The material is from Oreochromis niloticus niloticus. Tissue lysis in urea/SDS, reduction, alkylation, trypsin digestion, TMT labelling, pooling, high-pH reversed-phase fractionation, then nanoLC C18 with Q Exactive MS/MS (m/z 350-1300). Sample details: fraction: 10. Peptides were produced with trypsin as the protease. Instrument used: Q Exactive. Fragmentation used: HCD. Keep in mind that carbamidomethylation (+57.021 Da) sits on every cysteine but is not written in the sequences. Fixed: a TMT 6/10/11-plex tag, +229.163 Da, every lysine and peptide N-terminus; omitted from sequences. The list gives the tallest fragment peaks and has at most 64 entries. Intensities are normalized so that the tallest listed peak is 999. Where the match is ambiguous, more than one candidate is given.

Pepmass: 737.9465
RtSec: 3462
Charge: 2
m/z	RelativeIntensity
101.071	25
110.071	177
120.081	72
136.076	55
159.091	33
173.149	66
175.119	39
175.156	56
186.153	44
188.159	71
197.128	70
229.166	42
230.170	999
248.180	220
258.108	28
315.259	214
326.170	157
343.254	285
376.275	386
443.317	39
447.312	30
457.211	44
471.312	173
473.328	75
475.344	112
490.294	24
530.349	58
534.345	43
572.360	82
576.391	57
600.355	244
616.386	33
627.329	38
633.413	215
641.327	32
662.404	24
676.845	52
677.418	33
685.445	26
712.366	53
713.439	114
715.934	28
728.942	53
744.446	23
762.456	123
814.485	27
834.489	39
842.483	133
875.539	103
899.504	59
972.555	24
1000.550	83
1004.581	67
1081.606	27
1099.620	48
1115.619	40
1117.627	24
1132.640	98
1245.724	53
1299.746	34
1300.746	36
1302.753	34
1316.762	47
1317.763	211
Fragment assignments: y1 = 376.275, y2 = 475.344, y3 = 576.391, y4 = 633.413, y5 = 762.456, y6 = 875.539, y7 = 1004.581, y8 = 1132.640, b1 = 343.254, b2 = 471.312, b3 = 600.355, b4 = 713.439, b5 = 842.483, b6 = 899.504, b7 = 1000.550, b8 = 1099.620, y4-NH3 = 616.386, y5-H2O = 744.446, y8-NH3 = 1115.619, b8-H2O = 1081.606, a1 = 315.259, a2 = 443.317, a3 = 572.360, a4 = 685.445, a5 = 814.485, a7 = 972.555, parent-H2O(2+) = 728.942, int. QE = 258.108, imm Q = 101.071, cleaved tag = 230.170
Potential peptides:
- LQELEGTVK (confidence 0.99)
Modified residues: only the fixed ones
Molecular formula: C60[13C]8H117N13[15N]2O20
Matched intensity: 65%
Bond coverage: 8 of 8
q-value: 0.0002
Protein match: Myosin-9 (MYH9, A0A669EBV6)
Organism: Oreochromis niloticus
Order not fixed by the main ion series: none